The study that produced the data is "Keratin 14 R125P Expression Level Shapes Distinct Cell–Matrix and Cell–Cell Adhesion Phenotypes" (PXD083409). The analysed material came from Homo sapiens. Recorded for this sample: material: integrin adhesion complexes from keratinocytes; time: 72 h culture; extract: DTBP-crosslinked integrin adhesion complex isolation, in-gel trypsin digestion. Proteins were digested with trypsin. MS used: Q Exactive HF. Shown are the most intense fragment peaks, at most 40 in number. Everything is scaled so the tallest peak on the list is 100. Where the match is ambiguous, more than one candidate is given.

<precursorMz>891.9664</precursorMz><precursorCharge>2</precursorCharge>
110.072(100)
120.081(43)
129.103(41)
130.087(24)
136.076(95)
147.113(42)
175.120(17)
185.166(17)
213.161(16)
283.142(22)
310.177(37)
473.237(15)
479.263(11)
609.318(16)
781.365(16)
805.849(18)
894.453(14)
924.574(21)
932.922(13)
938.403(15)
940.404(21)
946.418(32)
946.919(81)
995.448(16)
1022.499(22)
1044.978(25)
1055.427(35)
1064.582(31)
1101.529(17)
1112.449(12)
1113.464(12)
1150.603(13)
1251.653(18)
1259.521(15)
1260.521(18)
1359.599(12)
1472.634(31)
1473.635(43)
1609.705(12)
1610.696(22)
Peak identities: 175.120: y1, 609.318: y4, 781.365: y6, 894.453: y7, 1150.603: y9, 1251.653: y10, 213.161: b2, 185.166: a2, 120.081: imm F
Best match: LVTSMTKQLGDFWTR, secure, 99%
Chemical formula: C80H127N21O23S
Precursor mass error: +2.7 ppm
Explained intensity: 16%
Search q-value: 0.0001
Species: Homo sapiens
Order taken from the database: L1-V2, T3-M5, K7-Q8, G10-D11, F12-T14